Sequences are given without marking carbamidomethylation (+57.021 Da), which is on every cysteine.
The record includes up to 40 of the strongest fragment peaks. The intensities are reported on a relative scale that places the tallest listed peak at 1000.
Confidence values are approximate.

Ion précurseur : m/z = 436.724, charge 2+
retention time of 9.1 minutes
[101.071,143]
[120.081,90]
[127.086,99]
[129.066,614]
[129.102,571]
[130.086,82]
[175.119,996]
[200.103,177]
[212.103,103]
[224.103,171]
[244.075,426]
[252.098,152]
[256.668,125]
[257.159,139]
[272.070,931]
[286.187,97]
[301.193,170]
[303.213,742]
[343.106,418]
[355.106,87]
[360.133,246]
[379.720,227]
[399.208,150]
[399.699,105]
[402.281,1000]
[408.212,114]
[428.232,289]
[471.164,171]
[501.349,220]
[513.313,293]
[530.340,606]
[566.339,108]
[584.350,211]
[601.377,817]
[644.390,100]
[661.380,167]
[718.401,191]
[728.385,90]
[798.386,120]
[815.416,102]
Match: [Gln->pyro-Glu]-QCAQVKR [near certain]
Modifications: cyclisation to pyroglutamate on the N-terminus
Molecular formula: C35H61N13O11S
Calculated mass: 871.4334 Da
Backbone bonds with an ion: 5 of 6
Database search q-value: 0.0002
From protein: Caveolae-associated protein 2 (CAVIN2, O95810)
Location: 135-141
Measured neutral mass: 871.433 Da
Order taken from the database: Q1-C2
Fragment annotation:
  175.12 y1
  303.21 y2
  402.28 y3
  530.34 y4
  601.38 y5
  301.19 y5++
  272.07 b2
  343.11 b3
  471.16 b4
  286.19 y2-NH3
  513.31 y4-NH3
  257.16 y4-NH3++
  584.35 y5-NH3
  244.08 a2
  200.10 int AQ
  360.13 int CAQ
  101.07 immonium Q

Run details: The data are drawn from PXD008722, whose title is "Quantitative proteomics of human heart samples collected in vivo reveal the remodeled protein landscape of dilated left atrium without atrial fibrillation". This one is from Homo sapiens. Deep label-free proteomics of cardiac biopsies taken during mitral valve surgery from patients with mitral valve regurgitation and dilated left atrium but no atrial fibrillation, comparing right atrium, left atrium and left ventricle. These runs cover only right atrial biopsies from three individuals, each pre-fractionated into 12 high-pH fractions. Recorded for this sample: material: right atrium biopsy; clinical group: mitral valve regurgitation; fraction: 4. Digestion protease: trypsin. The spectra come from Q Exactive, and fragmentation was by HCD.